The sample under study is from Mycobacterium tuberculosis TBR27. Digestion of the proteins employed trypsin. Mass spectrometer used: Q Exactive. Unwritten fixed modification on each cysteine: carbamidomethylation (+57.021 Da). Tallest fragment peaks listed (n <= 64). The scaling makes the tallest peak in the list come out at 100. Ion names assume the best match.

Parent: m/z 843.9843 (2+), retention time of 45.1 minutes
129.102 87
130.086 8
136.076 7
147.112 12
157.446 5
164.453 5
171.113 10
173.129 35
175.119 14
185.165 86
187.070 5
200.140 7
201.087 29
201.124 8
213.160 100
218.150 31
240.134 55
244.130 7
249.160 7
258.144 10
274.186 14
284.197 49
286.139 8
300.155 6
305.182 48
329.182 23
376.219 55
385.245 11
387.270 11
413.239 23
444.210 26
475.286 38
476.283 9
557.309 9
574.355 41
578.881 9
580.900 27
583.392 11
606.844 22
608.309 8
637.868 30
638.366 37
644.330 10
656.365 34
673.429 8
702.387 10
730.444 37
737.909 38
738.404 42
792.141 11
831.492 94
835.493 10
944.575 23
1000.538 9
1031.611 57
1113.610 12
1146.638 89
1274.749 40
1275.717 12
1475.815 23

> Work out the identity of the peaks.
147.112 y1, 218.150 y2, 305.182 y3, 376.219 y4, 475.286 y5, 574.355 y6, 673.429 y7, 730.444 y8, 831.492 y9, 944.575 y10, 1031.611 y11, 1146.638 y12, 637.868 y13²⁺, 702.387 y14²⁺, 737.909 y15²⁺, 213.160 b2, 284.197 b3, 413.239 b4, 656.365 b6, 1113.610 b11, 557.309 b11²⁺, 606.844 b12²⁺, 129.102 y1-H2O, 130.086 y1-NH3, 200.140 y2-H2O, 201.124 y2-NH3, 185.165 a2, 385.245 a4, 171.113 internal-VA, 201.087 internal-AE, 240.134 internal-EK-H2O, 244.130 internal-KD, 258.144 internal-EK, 300.155 internal-VAE, 329.182 internal-AEK, 444.210 internal-AEKD, 476.283 y5+i, 638.366 y13²⁺+i, 738.404 y15²⁺+i

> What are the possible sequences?
LVAEKDSITGVVVASAK
How sure: very high
Also possible: none

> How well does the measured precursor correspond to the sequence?
The theoretical m/z is 843.9855, which gives an error of -1.4 ppm.